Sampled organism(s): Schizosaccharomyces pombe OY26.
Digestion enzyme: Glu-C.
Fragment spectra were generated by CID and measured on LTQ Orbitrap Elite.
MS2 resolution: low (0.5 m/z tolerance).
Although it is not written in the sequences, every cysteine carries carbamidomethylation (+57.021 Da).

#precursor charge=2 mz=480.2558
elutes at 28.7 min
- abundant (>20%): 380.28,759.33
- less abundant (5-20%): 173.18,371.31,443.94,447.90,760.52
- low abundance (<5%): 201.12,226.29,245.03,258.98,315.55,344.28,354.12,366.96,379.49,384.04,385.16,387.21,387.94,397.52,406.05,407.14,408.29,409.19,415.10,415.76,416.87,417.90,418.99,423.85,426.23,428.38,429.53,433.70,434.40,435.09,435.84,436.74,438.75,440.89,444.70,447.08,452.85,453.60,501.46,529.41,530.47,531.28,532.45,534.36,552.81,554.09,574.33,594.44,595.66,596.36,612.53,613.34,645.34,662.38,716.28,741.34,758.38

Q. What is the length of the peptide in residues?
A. A total of 8 residues.

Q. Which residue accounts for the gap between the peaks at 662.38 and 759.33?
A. With a residue mass of 97.05, proline (P) matches the gap of 96.95.

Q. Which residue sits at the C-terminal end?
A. The residue is glutamate (E).

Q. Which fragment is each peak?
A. y3 406.05, y5 662.38, y6 759.33, y6^2 380.28, y7^2 436.74, b2 201.12, b4 426.23, y6-18^2 371.31, b4-17 409.19, a2 173.18, y6 isotope 760.52

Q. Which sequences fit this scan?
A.
1. SLPKKEEE - very strong, 99%

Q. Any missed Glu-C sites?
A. Yes: after E6 and E7 (2 in all).

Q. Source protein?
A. Uncharacterized WD repeat-containing protein C1773.01 (SPBC1773.01, O94560), residues 225 to 232.